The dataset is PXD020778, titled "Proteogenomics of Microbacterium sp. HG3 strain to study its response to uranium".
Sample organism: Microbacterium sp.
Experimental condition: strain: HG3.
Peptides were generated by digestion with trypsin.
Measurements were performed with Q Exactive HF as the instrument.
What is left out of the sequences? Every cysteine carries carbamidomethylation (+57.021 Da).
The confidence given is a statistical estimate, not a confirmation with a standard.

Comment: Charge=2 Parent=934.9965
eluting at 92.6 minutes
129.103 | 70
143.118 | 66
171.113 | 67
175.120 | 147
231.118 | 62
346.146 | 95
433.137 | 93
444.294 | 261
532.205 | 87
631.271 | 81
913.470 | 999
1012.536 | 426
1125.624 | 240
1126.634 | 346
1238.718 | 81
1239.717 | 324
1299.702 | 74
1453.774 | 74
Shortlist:
1. VMDADVLLVPAGEDGVLR | almost certain, 99%
Modified residues: none
Chemical formula: C81H137N21O27S
Error: +3.8 ppm
Matched intensity: 72%
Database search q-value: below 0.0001
Measured neutral mass: 1867.978 Da
Identified fragments:
129.103 | 70 <unknown>
143.118 | 66 <unknown>
171.113 | 67 <unknown>
175.120 | 147 <y1>
231.118 | 62 <b2>
346.146 | 95 <b3>
433.137 | 93 <int. MDAD>
444.294 | 261 <y4>
532.205 | 87 <b5>
631.271 | 81 <b6>
913.470 | 999 <y9>
1012.536 | 426 <y10>
1125.624 | 240 <y11>
1126.634 | 346 <unknown>
1238.718 | 81 <y12>
1239.717 | 324 <unknown>
1299.702 | 74 <unknown>
1453.774 | 74 <unknown>